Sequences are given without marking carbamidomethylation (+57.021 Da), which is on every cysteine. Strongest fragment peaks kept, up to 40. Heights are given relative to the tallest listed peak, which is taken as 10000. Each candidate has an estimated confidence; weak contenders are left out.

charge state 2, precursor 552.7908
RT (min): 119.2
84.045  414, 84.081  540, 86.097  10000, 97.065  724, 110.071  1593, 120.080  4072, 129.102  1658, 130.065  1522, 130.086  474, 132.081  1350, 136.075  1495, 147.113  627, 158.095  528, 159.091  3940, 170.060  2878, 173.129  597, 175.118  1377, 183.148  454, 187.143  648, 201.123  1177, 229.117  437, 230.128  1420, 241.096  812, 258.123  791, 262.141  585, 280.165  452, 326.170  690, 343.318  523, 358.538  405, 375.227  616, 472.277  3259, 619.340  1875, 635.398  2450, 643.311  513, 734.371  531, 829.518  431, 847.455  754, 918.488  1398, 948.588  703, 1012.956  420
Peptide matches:
1. WALDFPLDK - confident
Modifications: none
Calculated mass: 1103.5651 Da
Share of listed intensity explained: 63%
Bond coverage: 8 of 8
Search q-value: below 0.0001
Source protein: Uncharacterized protein (MEDL_23674, A0A8S3RLN8)
Position in protein: 15-23
Protein's organism: Mytilus edulis
Identified fragments: y(1) +K = 147.11, y(2) +D = 262.14, y(3) +L = 375.23, y(4) +P = 472.28, y(5) +F = 619.34, y(6) +D = 734.37, y(7) +L = 847.46, y(8) +A = 918.49, b(2) +WA = 258.12, y(1)-H2O = 129.10, y(1)-NH3 = 130.09, a(2) = 230.13, internal-LD-CO = 201.12, internal-LD = 229.12, internal-PLD = 326.17, imm K-NH3 = 84.08, imm L/I = 86.10, imm F = 120.08, imm W = 159.09

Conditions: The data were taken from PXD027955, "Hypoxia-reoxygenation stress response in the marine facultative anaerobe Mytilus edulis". Derived from Mytilus edulis. Conditions of this sample: material: digestive gland mitochondria; extract: phosphoprotein enrichment; treatment: normoxic control. For digestion, trypsin was used. Instrument used: Q Exactive.